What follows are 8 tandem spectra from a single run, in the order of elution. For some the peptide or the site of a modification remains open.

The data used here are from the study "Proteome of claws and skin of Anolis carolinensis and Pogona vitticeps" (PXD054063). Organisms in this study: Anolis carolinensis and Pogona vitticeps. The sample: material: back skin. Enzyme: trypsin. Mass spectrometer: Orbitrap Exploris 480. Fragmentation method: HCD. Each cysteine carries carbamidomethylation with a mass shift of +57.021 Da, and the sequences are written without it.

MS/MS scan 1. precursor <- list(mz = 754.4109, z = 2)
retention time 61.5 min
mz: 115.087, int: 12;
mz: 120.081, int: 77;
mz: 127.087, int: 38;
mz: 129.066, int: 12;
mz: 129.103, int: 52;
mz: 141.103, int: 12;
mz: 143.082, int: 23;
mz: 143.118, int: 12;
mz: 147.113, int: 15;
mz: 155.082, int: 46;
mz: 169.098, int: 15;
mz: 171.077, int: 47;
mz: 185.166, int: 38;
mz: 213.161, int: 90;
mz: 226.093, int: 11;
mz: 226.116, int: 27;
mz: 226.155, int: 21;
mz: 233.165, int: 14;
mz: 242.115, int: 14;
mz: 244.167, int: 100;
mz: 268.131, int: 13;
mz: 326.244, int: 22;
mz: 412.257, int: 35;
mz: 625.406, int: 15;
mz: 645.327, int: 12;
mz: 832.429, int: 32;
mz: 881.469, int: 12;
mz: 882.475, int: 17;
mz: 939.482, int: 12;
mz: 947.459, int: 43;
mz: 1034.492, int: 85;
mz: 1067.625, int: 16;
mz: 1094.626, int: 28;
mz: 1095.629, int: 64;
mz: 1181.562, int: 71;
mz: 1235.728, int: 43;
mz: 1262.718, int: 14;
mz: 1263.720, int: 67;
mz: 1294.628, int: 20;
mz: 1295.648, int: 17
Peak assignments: imm(F) = 120.08, a(2) = 185.17, b(2) = 213.16, b(3) = 326.24, y(8) = 832.43, y(9) = 947.46, y(10) = 1034.49, y(11) = 1181.56
Assignment: VLIFSDGNSQGITR at M+1
ID confidence: 0.85
PTMs: none; Elemental formula: C65H107N19O22; Protein: Collagen alpha-1(VI) chain (LOC110091157, A0A6J0VGY4); Precursor neutral mass: 1506.807 Da (M+1 peak); Residues whose order the peaks leave open: V1-L2, G7-R14

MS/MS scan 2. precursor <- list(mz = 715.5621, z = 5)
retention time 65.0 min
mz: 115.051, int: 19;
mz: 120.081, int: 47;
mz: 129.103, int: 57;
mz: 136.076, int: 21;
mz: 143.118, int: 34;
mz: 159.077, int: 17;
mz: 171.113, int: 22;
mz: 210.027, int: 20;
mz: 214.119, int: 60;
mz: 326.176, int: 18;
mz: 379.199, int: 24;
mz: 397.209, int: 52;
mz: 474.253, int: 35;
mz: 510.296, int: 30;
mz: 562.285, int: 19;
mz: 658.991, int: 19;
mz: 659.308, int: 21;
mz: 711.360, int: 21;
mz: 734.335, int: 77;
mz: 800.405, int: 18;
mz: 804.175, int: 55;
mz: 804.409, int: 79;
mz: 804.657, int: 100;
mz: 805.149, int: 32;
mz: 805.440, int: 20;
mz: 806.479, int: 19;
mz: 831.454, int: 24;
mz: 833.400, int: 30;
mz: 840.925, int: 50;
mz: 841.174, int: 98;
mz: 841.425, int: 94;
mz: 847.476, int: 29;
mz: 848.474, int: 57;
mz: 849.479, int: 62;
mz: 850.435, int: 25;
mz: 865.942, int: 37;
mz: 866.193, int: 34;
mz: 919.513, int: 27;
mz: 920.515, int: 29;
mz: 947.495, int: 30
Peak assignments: b(1) = 115.05, imm(F) = 120.08, y(1)-H2O = 129.10, imm(Y) = 136.08, b(2) = 214.12, y(5) = 562.29, y(6)-H2O = 659.31, y(7) = 734.34, y(8) = 833.40, b(26)^3 = 947.50
Assignment: (+43.01)-AVFPSIVGRPRHQGVMVGMGQKDSYVGDEAQSK
ID confidence: 0.25
Competing matches: AVFPSIVGRPRHQGVMVGMGQK(+43.01)DSYVGDEAQSK [0.10]
Localization is not certain.
Precursor neutral mass: 3572.774 Da

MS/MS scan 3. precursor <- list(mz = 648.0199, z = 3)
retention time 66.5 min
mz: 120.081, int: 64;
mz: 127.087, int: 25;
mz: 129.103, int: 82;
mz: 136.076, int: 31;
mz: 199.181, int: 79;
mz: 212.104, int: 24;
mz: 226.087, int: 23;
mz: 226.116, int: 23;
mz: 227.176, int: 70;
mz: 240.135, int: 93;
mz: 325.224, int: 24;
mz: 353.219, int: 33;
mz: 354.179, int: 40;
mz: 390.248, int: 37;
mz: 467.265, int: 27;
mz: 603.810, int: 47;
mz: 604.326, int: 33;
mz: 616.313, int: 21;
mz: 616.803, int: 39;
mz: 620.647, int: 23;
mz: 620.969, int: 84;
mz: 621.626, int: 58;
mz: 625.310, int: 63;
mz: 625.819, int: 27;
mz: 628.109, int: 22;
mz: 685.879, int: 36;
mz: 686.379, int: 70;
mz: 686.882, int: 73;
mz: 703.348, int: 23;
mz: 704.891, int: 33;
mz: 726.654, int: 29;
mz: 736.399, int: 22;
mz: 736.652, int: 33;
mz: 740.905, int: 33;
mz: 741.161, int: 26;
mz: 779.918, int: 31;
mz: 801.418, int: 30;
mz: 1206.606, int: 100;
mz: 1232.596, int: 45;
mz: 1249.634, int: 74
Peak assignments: imm(F) = 120.08, y(1)-H2O = 129.10, a(2) = 199.18, b(2) = 227.18, int(PAA) = 240.14, int(PAAI) = 353.22, int(NPAA) = 354.18, y(3) = 390.25, y(10)-H2O^2 = 616.31, y(10)-NH3^2 = 616.80, y(10)^2 = 625.31, y(14)^2 = 801.42, y(10)-NH3 = 1232.60, y(10) = 1249.63
Assignment: ILNPAAIPDDK(+43.01)FVDSRK
ID confidence: 0.35
Precursor neutral mass: 1941.038 Da

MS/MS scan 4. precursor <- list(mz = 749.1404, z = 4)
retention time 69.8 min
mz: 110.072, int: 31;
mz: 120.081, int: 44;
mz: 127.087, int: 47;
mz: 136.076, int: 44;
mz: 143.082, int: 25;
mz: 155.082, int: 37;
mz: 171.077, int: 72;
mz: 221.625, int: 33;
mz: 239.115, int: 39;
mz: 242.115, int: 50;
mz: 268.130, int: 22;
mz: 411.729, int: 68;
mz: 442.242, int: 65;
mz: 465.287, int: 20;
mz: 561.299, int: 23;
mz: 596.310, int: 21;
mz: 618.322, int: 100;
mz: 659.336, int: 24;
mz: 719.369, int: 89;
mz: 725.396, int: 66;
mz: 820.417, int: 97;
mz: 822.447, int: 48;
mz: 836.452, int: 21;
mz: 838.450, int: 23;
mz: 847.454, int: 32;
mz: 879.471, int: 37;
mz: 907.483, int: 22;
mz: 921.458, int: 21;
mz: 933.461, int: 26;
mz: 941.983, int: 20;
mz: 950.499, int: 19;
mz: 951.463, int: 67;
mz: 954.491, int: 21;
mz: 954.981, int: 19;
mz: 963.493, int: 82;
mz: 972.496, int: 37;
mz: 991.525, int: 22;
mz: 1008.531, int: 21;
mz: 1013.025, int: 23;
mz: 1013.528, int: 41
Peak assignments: imm(H) = 110.07, imm(Y) = 136.08, int(AA) = 143.08, b(2) = 239.12, b(4) = 465.29, y(6) = 561.30, y(7) = 618.32, y(8) = 719.37, y(9) = 820.42, b(7) = 836.45, b(15)-H2O^2 = 838.45, b(15)^2 = 847.45, b(8) = 907.48, y(10) = 951.46, b(17)-H2O^2 = 963.49, b(17)^2 = 972.50, b(9) = 1008.53, b(18)-H2O^2 = 1013.03, b(18)-NH3^2 = 1013.53
Assignment: HTLIIEEATK(+43.01)ADRATYSVMTTGGQSAAK
ID confidence: 0.35
Precursor neutral mass: 2992.532 Da

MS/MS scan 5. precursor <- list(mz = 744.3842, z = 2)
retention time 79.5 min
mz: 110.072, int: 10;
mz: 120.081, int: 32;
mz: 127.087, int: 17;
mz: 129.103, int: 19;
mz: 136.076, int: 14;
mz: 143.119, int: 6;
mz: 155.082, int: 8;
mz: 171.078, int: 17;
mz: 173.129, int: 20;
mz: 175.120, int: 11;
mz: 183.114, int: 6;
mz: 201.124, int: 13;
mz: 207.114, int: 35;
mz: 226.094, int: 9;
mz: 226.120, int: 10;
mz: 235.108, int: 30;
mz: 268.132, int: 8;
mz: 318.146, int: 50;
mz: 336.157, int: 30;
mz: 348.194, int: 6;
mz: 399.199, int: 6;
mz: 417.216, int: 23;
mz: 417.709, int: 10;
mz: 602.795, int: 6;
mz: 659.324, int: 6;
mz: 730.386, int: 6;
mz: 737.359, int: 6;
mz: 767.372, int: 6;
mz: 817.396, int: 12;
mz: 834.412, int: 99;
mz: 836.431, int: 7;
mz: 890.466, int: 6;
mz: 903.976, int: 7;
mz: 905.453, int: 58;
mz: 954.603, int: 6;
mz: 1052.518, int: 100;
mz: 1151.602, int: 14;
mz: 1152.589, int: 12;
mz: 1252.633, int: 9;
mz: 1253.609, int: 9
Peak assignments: imm(F) = 120.08, int(TV-CO) = 173.13, y(1) = 175.12, int(TV-H2O) = 183.11, int(TV) = 201.12, a(2) = 207.11, b(2) = 235.11, b(3)-H2O = 318.15, b(3) = 336.16, int(FTV) = 348.19, b(4)-H2O = 417.22, y(7)^2 = 417.71, y(6) = 737.36, y(7)-NH3 = 817.40, y(7) = 834.41, y(8) = 905.45, y(9) = 1052.52, y(10) = 1151.60, y(11) = 1252.63
Assignment: SFTVFAPTNEAFR at M+1
ID confidence: 0.90
PTMs: none; Elemental formula: C69H99N17O20; Precursor neutral mass: 1486.754 Da (M+1 peak); Residues whose order the peaks leave open: S1-F2, T8-F12

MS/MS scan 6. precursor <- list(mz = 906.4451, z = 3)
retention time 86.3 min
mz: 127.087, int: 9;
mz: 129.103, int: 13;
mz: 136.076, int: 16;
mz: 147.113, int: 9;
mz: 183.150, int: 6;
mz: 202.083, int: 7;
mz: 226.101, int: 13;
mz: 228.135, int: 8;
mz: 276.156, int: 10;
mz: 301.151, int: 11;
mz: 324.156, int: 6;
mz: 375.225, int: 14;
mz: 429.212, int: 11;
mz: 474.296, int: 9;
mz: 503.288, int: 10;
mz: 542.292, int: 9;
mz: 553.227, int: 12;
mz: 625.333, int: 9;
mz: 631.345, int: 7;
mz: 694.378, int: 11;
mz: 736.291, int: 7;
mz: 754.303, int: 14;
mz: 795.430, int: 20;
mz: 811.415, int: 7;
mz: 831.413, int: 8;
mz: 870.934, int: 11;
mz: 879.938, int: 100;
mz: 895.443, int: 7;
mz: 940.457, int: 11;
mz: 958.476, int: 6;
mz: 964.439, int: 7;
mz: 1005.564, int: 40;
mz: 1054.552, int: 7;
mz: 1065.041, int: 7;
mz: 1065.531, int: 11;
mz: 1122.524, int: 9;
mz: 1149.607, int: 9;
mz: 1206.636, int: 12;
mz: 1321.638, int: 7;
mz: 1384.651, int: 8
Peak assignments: y(1)-H2O = 129.10, imm(Y) = 136.08, y(1) = 147.11, b(2) = 202.08, int(VQ) = 228.14, y(2) = 276.16, b(3) = 301.15, int(EPP) = 324.16, y(3) = 375.23, b(4) = 429.21, y(4) = 474.30, y(9)^2 = 503.29, b(5) = 542.29, int(PPEND) = 553.23, b(6)-H2O = 625.33, int(PLTGYV) = 631.35, y(6) = 694.38, y(7) = 795.43, b(7)-H2O = 811.42, y(16)^2 = 831.41, y(17)-H2O^2 = 870.93, y(17)^2 = 879.94, b(8)-H2O = 940.46, b(8) = 958.48, y(9) = 1005.56, y(11) = 1149.61, y(12) = 1206.64, y(13) = 1321.64
Assignment: NSVQLTWEPPENDGGSPLTGYVVEK at M+1
ID confidence: 0.99
PTMs: none; Elemental formula: C120H182N30O42; Protein: Titin (TTN, A0ABM5EUM0); Precursor neutral mass: 2716.313 Da (M+1 peak); Residues whose order the peaks leave open: N1-S2, T6-E8, P10-N12, G15-S16, P17-L18, G20-Y21

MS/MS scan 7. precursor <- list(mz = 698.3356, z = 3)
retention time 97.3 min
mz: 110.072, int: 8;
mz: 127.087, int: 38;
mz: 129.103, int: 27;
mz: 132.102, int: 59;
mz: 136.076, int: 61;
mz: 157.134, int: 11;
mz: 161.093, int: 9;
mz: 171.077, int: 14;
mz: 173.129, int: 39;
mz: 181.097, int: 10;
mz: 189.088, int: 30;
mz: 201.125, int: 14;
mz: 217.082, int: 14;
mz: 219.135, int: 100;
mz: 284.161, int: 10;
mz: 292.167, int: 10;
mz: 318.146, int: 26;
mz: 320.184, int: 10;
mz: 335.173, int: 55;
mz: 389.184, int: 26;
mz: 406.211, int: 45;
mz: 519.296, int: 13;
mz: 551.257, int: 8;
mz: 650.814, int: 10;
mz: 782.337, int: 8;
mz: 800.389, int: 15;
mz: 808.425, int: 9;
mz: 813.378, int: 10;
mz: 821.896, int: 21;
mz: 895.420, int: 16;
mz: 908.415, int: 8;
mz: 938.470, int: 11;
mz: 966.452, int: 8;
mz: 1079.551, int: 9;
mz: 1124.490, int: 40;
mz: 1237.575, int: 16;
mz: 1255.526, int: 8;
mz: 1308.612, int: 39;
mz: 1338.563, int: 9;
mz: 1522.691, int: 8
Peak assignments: imm(H) = 110.07, y(1) = 132.10, imm(Y) = 136.08, int(TS-CO) = 161.09, int(TS-H2O) = 171.08, int(TS) = 189.09, y(2)-H2O = 201.13, int(SE) = 217.08, y(2) = 219.14, b(2)-NH3 = 318.15, y(3) = 320.18, b(2) = 335.17, b(3)-NH3 = 389.18, b(3) = 406.21, b(4) = 519.30, b(11)^2 = 650.81, b(14)-NH3^2 = 813.38, b(14)^2 = 821.90
Assignment: YK(+43.01)AISEELDHALNDMTSI
ID confidence: 0.40
Precursor neutral mass: 2091.985 Da

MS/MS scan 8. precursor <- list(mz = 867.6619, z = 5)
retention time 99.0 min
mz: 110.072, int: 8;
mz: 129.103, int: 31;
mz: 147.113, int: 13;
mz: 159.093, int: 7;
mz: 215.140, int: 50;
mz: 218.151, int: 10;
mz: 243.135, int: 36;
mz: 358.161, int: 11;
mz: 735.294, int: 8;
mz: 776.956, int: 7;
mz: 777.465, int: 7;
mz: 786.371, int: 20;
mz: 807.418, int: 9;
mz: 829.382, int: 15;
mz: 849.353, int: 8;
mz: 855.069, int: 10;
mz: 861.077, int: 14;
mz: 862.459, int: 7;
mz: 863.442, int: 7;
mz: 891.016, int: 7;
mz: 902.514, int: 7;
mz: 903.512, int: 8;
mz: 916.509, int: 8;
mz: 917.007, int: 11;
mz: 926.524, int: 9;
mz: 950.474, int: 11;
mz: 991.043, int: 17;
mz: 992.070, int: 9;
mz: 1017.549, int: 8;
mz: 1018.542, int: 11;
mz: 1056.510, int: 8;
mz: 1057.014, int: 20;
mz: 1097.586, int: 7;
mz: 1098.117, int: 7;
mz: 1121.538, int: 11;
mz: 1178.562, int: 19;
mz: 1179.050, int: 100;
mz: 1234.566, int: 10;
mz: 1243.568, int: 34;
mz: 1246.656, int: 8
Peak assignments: y(1)-H2O = 129.10, y(1) = 147.11, y(2) = 218.15, y(14)^2 = 776.96, y(14)^2+i = 777.47, b(13)^2 = 786.37, y(16)^2 = 891.02, y(8) = 902.51, y(8)+i = 903.51, y(17)^2 = 926.52, b(16)^2 = 950.47, y(18)^2 = 991.04, y(20)^2 = 1097.59
Assignment: MTADDFKLKYQTENTLLQNVEADINGLRPLLDQ(+0.98)LTLAK
ID confidence: 0.45
Competing matches: MTADDFKLKYQTENTLLQNVEADIN(+0.98)GLRPLLDQLTLAK [0.40]
Localization is not certain.
Protein: Keratin, type I cytoskeletal 15-like (LOC110074853, A0ABM5GRS4); Precursor neutral mass: 4333.273 Da